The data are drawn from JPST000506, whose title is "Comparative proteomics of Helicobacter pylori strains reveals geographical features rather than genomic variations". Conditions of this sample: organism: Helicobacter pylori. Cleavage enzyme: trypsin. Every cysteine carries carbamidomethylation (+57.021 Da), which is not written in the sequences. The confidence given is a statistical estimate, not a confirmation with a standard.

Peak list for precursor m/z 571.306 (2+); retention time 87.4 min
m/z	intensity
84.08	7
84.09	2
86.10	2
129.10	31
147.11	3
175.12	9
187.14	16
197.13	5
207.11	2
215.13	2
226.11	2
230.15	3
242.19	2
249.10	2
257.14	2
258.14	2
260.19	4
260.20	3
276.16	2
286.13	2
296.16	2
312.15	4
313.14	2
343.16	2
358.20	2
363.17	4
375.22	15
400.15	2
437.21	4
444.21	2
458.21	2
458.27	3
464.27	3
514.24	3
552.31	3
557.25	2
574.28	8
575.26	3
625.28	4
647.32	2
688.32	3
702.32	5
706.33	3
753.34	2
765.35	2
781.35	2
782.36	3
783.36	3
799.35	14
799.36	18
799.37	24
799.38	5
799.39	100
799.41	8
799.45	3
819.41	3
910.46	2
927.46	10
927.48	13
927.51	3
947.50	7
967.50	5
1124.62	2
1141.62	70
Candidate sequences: {"TLKPQHFDR": "90%"}
PTMs: none | Theoretical neutral mass: 1140.6040 Da | Backbone bonds with an ion: 6 of 8 | Protein match: Triosephosphate isomerase (tpiA, P56076) | Protein positions: 28-36 | Neutral mass: 1140.597 Da
Peak assignments: 175.12 -> y1 | 437.21 -> y3 | 574.28 -> y4 | 702.32 -> y5 | 799.38 -> y6 | 927.48 -> y7 | 967.50 -> b8 | 557.25 -> y4-NH3 | 343.16 -> y5-NH3^2+ | 781.35 -> y6-H2O | 782.36 -> y6-NH3 | 910.46 -> y7-NH3 | 197.13 -> b2-H2O | 276.16 -> b5-NH3^2+ | 187.14 -> a2 | 86.10 -> Imm-L/I | 783.36 -> y6-NH3 isotope